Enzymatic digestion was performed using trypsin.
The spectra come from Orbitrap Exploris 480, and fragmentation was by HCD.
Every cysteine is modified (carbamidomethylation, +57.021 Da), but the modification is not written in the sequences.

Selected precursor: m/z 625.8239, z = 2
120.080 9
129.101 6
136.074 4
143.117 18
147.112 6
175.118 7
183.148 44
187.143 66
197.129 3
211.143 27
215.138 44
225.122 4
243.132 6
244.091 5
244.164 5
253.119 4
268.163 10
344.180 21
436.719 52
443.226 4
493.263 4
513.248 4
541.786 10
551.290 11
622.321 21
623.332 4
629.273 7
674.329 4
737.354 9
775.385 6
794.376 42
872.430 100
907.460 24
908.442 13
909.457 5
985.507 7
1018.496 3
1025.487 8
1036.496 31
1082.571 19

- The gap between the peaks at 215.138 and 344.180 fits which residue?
  Difference 129.042, in line with glutamate (E) (residue mass 129.043).

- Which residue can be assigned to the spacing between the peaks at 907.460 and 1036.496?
  The difference is 129.036, which corresponds to glutamate (E), residue mass 129.043.

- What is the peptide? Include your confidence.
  {"TLELGDAGGVYR": "99%"}

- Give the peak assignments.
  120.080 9 unassigned
129.101 6 unassigned
136.074 4 imm Y
143.117 18 unassigned
147.112 6 unassigned
175.118 7 y1
183.148 44 unassigned
187.143 66 a2
197.129 3 b2-H2O
211.143 27 unassigned
215.138 44 b2
225.122 4 int. LE-H2O
243.132 6 int. LE
244.091 5 int. GDA
244.164 5 unassigned
253.119 4 unassigned
268.163 10 unassigned
344.180 21 b3
436.719 52 unassigned
443.226 4 unassigned
493.263 4 unassigned
513.248 4 unassigned
541.786 10 unassigned
551.290 11 y5
622.321 21 y6
623.332 4 unassigned
629.273 7 unassigned
674.329 4 unassigned
737.354 9 y7
775.385 6 unassigned
794.376 42 y8
872.430 100 unassigned
907.460 24 y9
908.442 13 unassigned
909.457 5 unassigned
985.507 7 unassigned
1018.496 3 y10-H2O
1025.487 8 unassigned
1036.496 31 y10
1082.571 19 unassigned

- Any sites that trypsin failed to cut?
  The peptide contains none.